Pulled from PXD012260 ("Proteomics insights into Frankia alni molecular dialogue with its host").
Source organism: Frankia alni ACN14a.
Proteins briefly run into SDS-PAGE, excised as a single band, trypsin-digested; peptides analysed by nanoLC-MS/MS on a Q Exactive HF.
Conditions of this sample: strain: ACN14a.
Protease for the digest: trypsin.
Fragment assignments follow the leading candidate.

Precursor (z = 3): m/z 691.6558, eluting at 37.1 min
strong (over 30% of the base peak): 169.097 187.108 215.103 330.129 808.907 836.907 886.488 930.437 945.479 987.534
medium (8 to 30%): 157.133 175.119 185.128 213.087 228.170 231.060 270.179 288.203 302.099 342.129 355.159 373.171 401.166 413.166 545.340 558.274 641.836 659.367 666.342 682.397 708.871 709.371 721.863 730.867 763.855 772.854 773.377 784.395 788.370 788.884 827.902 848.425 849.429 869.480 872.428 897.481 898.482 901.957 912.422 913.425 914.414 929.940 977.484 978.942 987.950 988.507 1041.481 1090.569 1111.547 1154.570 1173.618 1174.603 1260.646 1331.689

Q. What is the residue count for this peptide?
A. 18 residues in total.

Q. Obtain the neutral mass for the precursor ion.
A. 2071.946 Da, where the mass equals 3 times (m/z − 1.00728).

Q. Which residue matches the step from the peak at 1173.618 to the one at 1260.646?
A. Gap: 87.028 | Match: serine (S) | Residue mass: 87.032

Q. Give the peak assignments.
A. int AP at 169.097; a2 at 187.108; int PD at 213.087; b2 at 215.103; int DD at 231.060; int DDA at 302.099; b3 at 330.129; int PDE at 342.129; a4 at 373.171; b4 at 401.166; int APDE at 413.166; y4 at 545.340; y11(2+) at 666.342; y5 at 682.397; y12-18(2+) at 721.863; y12(2+) at 730.867; y14-18(2+) at 827.902; y14(2+) at 836.907; y15(2+) at 872.428; y7 at 886.488; y16(2+) at 929.940; y16(2+) M+1 at 930.437; y17-17(2+) at 978.942; y8 at 987.534; y9 at 1173.618; y10 at 1260.646; y11 at 1331.689

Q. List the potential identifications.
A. VDDAPDEASWTGFHRLEK
Match probability: 90%

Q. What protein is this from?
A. Lipoprotein (FRAAL1402, Q0RQW2), residues 149 to 166.

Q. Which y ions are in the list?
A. y4, y5, y7, y8, y9, y10, y11, y12, y14, y15 and y16.

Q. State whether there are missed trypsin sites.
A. Yes, 1; the enzyme did not cut after R15.